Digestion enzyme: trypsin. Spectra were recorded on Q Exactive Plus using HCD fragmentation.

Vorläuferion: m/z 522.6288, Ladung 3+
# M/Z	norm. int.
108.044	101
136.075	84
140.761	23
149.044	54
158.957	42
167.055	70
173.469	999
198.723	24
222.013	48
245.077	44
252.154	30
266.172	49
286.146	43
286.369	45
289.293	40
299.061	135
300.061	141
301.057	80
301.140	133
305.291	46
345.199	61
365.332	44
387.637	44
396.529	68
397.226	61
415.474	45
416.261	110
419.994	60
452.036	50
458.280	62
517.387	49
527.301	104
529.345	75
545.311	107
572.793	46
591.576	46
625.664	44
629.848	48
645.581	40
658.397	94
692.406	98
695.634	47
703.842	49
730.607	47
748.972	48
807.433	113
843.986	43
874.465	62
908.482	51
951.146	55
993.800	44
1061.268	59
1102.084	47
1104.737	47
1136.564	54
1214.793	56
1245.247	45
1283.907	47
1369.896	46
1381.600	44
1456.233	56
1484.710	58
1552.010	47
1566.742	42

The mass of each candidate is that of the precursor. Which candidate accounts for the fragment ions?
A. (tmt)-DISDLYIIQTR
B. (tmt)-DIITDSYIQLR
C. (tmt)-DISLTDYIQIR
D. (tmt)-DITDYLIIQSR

The peptide is (tmt)-DISLTDYIQIR (C).

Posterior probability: 99%
Annotated peaks:
- immonium Y, 136.075
- b1, 345.199
- y3, 416.261
- b2, 458.280
- b3-H2O, 527.301
- y4, 529.345
- b3, 545.311
- b4, 658.397
- y5, 692.406
- y6, 807.433
- b6, 874.465
- y7, 908.482